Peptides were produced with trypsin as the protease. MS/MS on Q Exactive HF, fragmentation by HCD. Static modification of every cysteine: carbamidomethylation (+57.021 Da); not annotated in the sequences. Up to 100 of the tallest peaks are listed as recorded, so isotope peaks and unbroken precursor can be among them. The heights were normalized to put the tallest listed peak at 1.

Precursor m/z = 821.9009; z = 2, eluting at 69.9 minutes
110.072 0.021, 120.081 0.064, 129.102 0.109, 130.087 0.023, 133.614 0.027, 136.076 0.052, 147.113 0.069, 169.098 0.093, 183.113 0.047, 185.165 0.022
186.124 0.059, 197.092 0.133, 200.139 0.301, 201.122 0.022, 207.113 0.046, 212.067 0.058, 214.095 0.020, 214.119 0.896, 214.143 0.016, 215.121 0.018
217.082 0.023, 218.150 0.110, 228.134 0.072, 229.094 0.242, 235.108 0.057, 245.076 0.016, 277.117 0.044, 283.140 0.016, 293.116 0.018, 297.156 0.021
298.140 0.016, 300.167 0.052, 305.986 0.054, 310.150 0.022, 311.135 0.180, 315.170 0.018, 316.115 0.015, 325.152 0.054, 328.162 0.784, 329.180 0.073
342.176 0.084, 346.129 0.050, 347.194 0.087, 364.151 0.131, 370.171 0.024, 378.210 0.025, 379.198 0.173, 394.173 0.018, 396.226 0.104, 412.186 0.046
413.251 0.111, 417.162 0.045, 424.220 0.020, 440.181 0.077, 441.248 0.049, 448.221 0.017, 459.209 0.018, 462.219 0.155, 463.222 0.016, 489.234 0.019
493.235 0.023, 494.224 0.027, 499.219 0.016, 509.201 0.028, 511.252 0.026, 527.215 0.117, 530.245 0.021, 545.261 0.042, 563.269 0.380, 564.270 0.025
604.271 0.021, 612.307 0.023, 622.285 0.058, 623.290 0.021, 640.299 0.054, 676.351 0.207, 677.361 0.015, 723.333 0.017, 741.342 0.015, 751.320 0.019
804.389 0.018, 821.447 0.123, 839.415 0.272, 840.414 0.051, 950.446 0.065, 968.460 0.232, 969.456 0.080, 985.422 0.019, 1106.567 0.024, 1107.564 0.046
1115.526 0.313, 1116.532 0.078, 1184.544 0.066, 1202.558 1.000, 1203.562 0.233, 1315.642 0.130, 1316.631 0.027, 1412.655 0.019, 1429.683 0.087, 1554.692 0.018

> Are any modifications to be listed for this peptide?
No, there is none to report.

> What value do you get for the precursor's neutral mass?
Subtract 1.00728 from the m/z and multiply the result by 2: 1641.787 Da.

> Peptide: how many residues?
Its length is 14 residues.

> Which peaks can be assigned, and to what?
147.11,y1 +K
218.15,y2 +A
347.19,y3 +E
462.22,y4 +D
563.27,y5 +T
676.35,y6 +I
839.42,y7 +Y
968.46,y8 +E
1115.53,y9 +F
1202.56,y10 +S
1315.64,y11 +I
1429.68,y12 +N
214.12,b2 +VN
328.16,b3 +N
441.25,b4 +I
804.39,b7 +SFE
129.10,y1-H2O
130.09,y1-NH3
200.14,y2-H2O
201.12,y2-NH3
329.18,y3-H2O
545.26,y5-H2O
950.45,y8-H2O
1184.54,y10-H2O
1412.66,y12-NH3
197.09,b2-NH3
310.15,b3-H2O
311.14,b3-NH3
424.22,b4-NH3
511.25,b5-NH3
186.12,a2
300.17,a3
413.25,a4
207.11,int SF-CO
217.08,int TD
228.13,int NI
229.09,int NN
235.11,int SF
245.08,int DE
277.12,int FE
293.12,int EY
316.12,int DEA
342.18,int NNI
364.15,int SFE
417.16,int TDEA
440.18,int FEY
459.21,int ITDE
527.22,int SFEY
120.08,imm(F)
136.08,imm(Y)
215.12,b2 M+1
463.22,y4 M+1
564.27,y5 M+1
677.36,y6 M+1
840.41,y7 M+1
969.46,y8 M+1
1116.53,y9 M+1
1203.56,y10 M+1

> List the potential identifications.
VNNISFEYITDEAK
P(correct): 99%

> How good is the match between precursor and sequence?
Calculated m/z 821.9016 implies an error of -0.8 ppm.

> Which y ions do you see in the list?
y1, y2, y3, y4, y5, y6, y7, y8, y9, y10, y11 and y12.